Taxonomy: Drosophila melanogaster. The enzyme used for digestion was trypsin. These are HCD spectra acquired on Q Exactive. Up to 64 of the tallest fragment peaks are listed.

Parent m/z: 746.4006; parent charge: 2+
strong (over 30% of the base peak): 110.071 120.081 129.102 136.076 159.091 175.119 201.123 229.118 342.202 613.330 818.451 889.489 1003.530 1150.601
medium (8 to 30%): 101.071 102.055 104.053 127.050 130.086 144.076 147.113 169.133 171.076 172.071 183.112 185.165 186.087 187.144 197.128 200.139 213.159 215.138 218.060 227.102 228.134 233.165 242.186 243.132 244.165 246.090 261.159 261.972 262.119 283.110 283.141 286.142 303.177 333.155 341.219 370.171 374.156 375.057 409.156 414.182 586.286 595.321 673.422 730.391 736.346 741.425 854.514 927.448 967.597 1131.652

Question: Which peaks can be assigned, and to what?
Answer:
175.119,y1
303.177,y2
818.451,y7
889.489,y8
1003.530,y9
1150.601,y10
229.118,b2
342.202,b3
730.391,y6-NH3
586.286,b5-NH3
201.123,a2
333.155,int. FNA
101.071,Q immonium
120.081,F immonium

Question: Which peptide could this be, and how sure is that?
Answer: {"LDLFNAAPFTVQR": 0.99}

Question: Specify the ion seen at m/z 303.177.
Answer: The identity of the m/z 303.177 peak is y2: the last 2 residues (QR), charge 1+.